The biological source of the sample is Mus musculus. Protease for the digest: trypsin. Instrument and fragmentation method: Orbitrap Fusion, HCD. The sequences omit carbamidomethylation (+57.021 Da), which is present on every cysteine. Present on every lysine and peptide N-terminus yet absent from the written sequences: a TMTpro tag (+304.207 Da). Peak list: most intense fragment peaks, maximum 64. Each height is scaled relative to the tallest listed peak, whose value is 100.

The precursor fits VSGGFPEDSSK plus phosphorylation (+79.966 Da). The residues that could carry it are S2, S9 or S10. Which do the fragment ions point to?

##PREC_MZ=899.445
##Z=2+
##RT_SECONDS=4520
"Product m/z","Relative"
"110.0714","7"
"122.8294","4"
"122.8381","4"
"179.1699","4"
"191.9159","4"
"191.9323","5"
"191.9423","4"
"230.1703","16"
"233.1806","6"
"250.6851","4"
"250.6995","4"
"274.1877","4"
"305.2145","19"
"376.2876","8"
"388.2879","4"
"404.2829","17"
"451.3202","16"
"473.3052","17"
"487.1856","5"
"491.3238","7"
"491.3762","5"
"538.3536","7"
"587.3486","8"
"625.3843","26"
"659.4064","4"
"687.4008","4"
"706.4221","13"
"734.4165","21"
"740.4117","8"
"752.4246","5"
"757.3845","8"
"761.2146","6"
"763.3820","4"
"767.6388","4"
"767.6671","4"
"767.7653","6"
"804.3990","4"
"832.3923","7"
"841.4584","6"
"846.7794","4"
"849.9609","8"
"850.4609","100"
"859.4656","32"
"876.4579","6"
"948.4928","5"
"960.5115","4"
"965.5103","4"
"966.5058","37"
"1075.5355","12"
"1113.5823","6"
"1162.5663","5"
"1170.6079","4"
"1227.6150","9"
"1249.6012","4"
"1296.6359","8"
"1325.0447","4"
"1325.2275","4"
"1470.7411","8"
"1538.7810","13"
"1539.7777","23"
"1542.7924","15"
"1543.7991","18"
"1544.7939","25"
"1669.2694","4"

S2 accounts for y3 at 625.3843, y6 at 966.5058 and y9 at 1227.6150, which S9 cannot do. Evidence: y3 at 625.3843, y6 at 966.5058 and y9 at 1227.6150. Fits S2. Does not fit S10. So it is S2: VS[+79.9663]GGFPEDSSK.

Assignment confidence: very high
Assigned peaks: 451.32 is y1, 538.35 is y2, 625.38 is y3, 740.41 is y4, 966.51 is y6, 1113.58 is y7, 1227.62 is y9, 404.28 is b1, 832.39 is b5, 948.49 is y6-H2O, 1296.64 is y10-H3PO4, 473.31 is b2-H3PO4, 587.35 is b4-H3PO4, 734.42 is b5-H3PO4, 960.51 is b7-H3PO4, 1075.54 is b8-H3PO4, 1162.57 is b9-H3PO4, 1249.60 is b10-H3PO4, 376.29 is a1, 804.40 is a5, 850.46 is p-H3PO4^2, 305.21 is cleaved tag